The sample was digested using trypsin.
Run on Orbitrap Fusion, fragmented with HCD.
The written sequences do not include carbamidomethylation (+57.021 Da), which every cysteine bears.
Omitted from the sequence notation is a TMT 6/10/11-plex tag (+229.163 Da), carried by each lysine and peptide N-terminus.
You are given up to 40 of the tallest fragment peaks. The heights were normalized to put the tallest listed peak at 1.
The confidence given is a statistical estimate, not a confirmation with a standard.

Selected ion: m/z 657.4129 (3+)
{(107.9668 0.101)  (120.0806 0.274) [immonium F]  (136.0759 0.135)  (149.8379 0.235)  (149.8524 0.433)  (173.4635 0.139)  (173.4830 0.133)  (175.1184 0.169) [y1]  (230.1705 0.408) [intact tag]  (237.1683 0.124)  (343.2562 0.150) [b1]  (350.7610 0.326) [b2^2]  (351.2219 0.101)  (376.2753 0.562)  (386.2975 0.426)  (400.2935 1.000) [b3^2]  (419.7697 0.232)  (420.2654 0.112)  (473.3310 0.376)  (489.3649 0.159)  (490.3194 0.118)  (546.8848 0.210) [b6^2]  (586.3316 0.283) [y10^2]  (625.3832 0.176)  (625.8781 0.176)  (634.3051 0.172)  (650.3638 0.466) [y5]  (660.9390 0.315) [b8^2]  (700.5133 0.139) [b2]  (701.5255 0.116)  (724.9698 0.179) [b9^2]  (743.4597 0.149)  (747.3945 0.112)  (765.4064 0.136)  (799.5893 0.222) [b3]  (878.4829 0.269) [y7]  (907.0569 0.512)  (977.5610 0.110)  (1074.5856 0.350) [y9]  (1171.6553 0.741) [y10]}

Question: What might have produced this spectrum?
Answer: LKVPPVIN(deam)QFVTR
ID confidence: 0.99
Could also be: none

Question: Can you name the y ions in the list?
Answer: y1, y5, y7, y9 and y10.

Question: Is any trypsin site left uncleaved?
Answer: Total missed: 1 (after K2).

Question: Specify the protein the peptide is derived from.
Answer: 60S ribosomal protein L7a (CHLRE_12g529651v5, A0A2K3D4Q4), residues 3 to 15.

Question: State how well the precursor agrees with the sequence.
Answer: The theoretical value, m/z 657.4116, yields a relative error of +2.0 ppm.